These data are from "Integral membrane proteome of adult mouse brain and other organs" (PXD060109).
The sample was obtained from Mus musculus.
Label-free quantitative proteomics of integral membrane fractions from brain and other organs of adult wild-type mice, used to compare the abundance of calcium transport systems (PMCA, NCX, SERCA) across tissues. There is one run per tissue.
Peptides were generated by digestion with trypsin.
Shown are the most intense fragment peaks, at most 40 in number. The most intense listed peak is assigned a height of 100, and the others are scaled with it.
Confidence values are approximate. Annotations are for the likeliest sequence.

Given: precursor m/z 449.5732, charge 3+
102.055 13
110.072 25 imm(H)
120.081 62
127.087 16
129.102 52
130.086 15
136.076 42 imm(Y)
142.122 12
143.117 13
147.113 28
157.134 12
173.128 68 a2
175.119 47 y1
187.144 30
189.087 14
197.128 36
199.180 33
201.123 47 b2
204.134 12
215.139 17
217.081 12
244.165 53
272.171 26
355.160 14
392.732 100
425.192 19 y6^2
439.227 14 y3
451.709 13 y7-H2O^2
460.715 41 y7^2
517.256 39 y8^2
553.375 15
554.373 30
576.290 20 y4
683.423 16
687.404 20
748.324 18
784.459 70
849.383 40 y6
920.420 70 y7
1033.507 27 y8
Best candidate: LSIIATD[Carbamidomethyl]HTYR
Estimated probability: 0.70
Other candidates: something unlisted (prob. 0.30)
Observed mass: 1345.698 Da